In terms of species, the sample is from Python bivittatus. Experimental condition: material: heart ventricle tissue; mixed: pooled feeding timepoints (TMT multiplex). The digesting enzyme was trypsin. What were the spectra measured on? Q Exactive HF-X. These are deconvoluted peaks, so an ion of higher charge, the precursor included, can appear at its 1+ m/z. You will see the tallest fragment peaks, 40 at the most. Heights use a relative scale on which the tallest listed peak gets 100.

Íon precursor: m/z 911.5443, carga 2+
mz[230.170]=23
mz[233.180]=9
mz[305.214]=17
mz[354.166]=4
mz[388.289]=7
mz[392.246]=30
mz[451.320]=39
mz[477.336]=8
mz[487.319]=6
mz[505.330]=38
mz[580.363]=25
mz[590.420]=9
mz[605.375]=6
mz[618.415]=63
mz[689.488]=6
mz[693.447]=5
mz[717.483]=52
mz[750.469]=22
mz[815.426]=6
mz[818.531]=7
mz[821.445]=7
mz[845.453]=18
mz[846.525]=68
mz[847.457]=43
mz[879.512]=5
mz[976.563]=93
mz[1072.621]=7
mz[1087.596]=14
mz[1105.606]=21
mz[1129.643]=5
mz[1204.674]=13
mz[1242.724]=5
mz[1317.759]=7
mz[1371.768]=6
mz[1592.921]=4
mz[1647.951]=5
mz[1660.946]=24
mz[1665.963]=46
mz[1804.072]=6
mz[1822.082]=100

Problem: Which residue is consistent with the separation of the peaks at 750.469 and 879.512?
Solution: The two peaks differ by 129.043; this matches glutamate (E), residue mass 129.043.

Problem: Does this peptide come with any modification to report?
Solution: Yes, the peptide has a TMTpro tag on the N-terminus and a TMTpro tag on K11.

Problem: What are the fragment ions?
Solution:
ion	m/z
y(1) +K[TMTpro]	451.320
y(2) +E	580.363
y(3) +I	693.447
y(4) +G	750.469
y(5) +E	879.512
y(6) +P	976.563
y(7) +E	1105.606
y(8) +V	1204.674
y(9) +L	1317.759
b(1) +[TMTpro]-S	392.246
b(2) +L	505.330
b(3) +L	618.415
b(4) +V	717.483
b(5) +E	846.525
b(7) +PE	1072.621
b(8) +G	1129.643
b(9) +I	1242.724
b(10) +E	1371.768
y(7)-H2O	1087.596
b(2)-H2O	487.319
a(2)	477.336
a(3)	590.420
a(4)	689.488
a(5)	818.531
prec	1822.082
whole tag	305.214

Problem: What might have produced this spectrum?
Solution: [TMTpro]-SLLVEPEGIEK[TMTpro]
Confidence: 99%